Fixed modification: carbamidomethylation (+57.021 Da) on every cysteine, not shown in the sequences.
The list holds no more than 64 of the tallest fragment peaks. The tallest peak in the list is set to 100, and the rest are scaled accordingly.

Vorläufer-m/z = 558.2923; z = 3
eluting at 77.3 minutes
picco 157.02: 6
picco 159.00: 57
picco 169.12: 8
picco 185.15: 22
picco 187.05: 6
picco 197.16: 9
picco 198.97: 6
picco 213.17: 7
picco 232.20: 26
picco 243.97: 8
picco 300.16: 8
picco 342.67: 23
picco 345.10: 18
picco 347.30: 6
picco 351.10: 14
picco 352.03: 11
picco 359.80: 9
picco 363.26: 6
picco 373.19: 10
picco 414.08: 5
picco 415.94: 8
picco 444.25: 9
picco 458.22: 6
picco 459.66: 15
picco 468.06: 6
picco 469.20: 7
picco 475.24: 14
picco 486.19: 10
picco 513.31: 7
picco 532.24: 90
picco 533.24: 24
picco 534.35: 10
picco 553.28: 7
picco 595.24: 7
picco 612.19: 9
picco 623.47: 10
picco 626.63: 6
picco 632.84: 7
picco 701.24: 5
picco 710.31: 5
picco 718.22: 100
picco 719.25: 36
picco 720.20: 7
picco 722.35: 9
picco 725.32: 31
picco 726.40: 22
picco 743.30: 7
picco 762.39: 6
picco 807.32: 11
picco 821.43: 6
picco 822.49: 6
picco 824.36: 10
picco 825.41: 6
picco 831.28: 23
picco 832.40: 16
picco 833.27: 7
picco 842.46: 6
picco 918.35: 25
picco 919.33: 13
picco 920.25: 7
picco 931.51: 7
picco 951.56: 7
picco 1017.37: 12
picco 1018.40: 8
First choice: LVTNEVSVIWGQDGR (0.99)
Modifications: none
Formula: C73H117N21O24
Error: -1.8 ppm
Backbone bonds with an ion: 10 of 14
Protein: LPXTG-motif cell wall anchor domain protein (HMPREF0389_01750, E8RK80)
Protein positions: 250-264
Organism: Filifactor alocis
Neutral mass: 1671.855 Da
Peak labels:
y_1-H2O	157.02
Imm-W	159.00
a_2	185.15
b_2	213.17
y_2	232.20
y_3	347.30
y_6++	359.80
b_7-H2O++	363.26
y_4-NH3	458.22
b_9-H2O++	469.20
y_4	475.24
y_5	532.24
y_5 isotope	533.24
y_11++	623.47
y_6-NH3	701.24
y_6	718.22
y_6 isotope	719.25
b_7-H2O	725.32
b_7	743.30
b_8-H2O	824.36
y_7	831.28
y_7 isotope	832.40
b_8	842.46
y_9	1017.37
y_9 isotope	1018.40

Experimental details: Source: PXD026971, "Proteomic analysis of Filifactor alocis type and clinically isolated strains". Sample: Filifactor alocis. Sample conditions: material: cells; medium: fastidious anaerobe agar; time: 3 days; extract: tryptic digest (PreOmics iST). The protease here was trypsin. Data were collected with HCD fragmentation on Orbitrap Fusion. Fragment masses are of low resolution, good to about 0.5 m/z.